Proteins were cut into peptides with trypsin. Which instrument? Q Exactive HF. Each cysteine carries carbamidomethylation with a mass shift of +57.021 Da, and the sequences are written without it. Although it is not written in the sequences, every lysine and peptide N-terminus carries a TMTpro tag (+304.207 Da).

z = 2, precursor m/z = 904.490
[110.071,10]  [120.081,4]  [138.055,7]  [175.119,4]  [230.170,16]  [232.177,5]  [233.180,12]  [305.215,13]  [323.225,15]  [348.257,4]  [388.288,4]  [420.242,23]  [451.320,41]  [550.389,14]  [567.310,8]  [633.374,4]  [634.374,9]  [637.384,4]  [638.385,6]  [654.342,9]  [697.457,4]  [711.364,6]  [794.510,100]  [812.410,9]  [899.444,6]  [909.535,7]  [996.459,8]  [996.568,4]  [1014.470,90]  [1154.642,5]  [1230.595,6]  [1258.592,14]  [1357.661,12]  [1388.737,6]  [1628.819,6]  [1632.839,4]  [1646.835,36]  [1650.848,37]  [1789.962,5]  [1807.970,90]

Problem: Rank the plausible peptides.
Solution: DFSGTSDPFVK
Posterior probability: 99%
Not ruled out: none

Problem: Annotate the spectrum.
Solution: 120.081 Imm-F; 305.215 tag ion; 420.242 b1; 451.320 y1; 550.389 y2; 567.310 b2; 654.342 b3; 697.457 y3; 711.364 b4; 794.510 y4; 812.410 b5; 899.444 b6; 909.535 y5; 996.459 b7-H2O; 996.568 y6; 1014.470 b7; 1154.642 y8; 1230.595 a9; 1258.592 b9; 1357.661 b10; 1388.737 y10; 1807.970 precursor

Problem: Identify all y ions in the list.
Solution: y1, y2, y3, y4, y5, y6, y8 and y10.

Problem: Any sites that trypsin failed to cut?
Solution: Missed sites: 0.